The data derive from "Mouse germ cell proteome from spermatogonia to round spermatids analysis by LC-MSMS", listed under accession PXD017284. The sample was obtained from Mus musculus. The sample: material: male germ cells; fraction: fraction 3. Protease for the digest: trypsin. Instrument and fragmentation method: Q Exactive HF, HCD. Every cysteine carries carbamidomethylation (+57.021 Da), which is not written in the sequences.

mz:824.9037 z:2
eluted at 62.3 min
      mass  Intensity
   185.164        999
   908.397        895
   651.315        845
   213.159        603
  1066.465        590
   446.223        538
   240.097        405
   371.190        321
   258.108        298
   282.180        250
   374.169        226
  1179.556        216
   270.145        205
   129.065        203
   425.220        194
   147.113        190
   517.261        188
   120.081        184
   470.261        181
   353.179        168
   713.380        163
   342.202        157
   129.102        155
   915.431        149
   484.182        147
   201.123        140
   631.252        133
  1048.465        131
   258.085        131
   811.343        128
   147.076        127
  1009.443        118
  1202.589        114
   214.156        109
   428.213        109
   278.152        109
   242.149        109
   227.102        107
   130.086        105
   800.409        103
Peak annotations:
y1 +K	147.113
y2 +M	278.152
y3 +F	425.220
y5 +PE	651.315
y6 +C	811.343
y7 +P	908.397
y8 +T	1009.443
y9 +G	1066.465
y10 +L	1179.556
b2 +VI	213.159
b3 +E	342.202
b4 +Q	470.261
y1-H2O	129.102
y1-NH3	130.086
a2	185.164
internal QL-CO	214.156
internal PE	227.102
internal EQ-H2O	240.097
internal QL	242.149
internal EQ	258.108
internal IEQ-H2O	353.179
internal IEQ	371.190
internal PEF	374.169
internal EQLG	428.213
internal PCPE	484.182
internal PCPEF	631.252
imm(F)	120.081
Top candidate: VIEQLGTPCPEFMK
Assignment confidence: 99%
PTMs: only the fixed ones | Theoretical neutral mass: 1647.8001 Da | Mass error: -4.4 ppm | Share of listed intensity explained: 76% | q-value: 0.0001 | Order not shown by the fragments: V1-I2, P10-E11